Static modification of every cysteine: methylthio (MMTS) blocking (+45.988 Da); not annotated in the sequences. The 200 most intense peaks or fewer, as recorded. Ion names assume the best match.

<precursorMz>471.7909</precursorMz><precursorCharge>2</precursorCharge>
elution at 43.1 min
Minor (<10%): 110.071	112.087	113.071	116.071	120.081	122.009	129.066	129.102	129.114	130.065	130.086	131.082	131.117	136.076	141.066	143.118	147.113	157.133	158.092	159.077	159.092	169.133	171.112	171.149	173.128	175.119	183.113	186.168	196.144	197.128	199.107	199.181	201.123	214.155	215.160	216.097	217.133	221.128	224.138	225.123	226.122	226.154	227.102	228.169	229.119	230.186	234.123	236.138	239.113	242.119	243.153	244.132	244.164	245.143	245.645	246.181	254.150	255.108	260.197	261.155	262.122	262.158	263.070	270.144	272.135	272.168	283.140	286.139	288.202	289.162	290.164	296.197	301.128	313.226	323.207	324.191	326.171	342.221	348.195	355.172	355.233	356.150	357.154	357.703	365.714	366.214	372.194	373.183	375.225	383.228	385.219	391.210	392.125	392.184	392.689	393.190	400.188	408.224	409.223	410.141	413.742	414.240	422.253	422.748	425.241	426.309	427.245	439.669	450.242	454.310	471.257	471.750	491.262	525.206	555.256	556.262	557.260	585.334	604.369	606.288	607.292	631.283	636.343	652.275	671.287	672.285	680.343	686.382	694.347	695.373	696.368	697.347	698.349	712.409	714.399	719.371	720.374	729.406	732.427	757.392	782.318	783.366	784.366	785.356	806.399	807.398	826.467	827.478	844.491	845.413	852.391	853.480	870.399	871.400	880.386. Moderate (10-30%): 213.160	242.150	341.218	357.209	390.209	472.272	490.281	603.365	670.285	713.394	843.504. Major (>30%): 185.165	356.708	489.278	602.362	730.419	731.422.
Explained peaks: y1 +R (175.119), y2 +N (289.162), y3 +T (390.209), y4 +V (489.278), y4(2+) (245.143), y5 +I (602.362), y6 +Q (730.419), y6(2+) (365.714), y7 +L (843.504), y7(2+) (422.253), b2 +VL (213.160), b3 +Q (341.218), y1-NH3 (158.092), y2-NH3 (272.135), y3-NH3 (373.183), y4-H2O(2+) (236.138), y5-NH3 (585.334), y6-H2O (712.409), y6-NH3 (713.394), y6-H2O(2+) (356.708), y7-NH3(2+) (413.742), b3-H2O (323.207), b3-NH3 (324.191), a2 (185.165), a3 (313.226), int VT-CO (173.128), int VT-H2O (183.113), int VT (201.123), int LQ-CO (214.155), int TN (216.097), int LQ (242.150), int LQI (355.233), imm(R-NH3) (112.087), imm(R) (129.114), a2+i (186.168), int LQ-CO+i (215.160), int LQ+i (243.153), y4(2+)+i (245.645), y2+i (290.164), b3+i (342.221), y6-H2O(2+)+i (357.209), y6(2+)+i (366.214), y3+i (391.210), y7-NH3(2+)+i (414.240), y4+i (490.281), y5+i (603.365), y5+2i (604.369), y6-NH3+i (714.399), y6+i (731.422), y6+2i (732.427)
Shortlist: {"VLQIVTNR": "99%"}
Mods: none
Monoisotopic mass: 941.5658 Da
Precursor error: +1.5 ppm
Matched intensity: 73%
Cleavages seen: 7 of 7
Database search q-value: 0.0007
Source protein: AP-2 complex subunit alpha (Ap2a1, A0A8I6A4J2)
Organism: Rattus norvegicus
Another precursor seems to contribute: ASLDM[Oxidation]FNK/2 at m/z 471.22, with y1 (147.113), b2 (159.077), y2 (261.155), y3 (408.224), y4 (555.256), y5 (670.285), y6 (783.366), y7 (870.399)

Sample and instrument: This one is from Rattus norvegicus. Sample conditions: strain: BXH6 recombinant inbred; material: liver; genotype: Tuft1 nonsense mutant. Digestion protease: trypsin. Acquisition details: instrument Orbitrap Exploris 480, fragmentation HCD.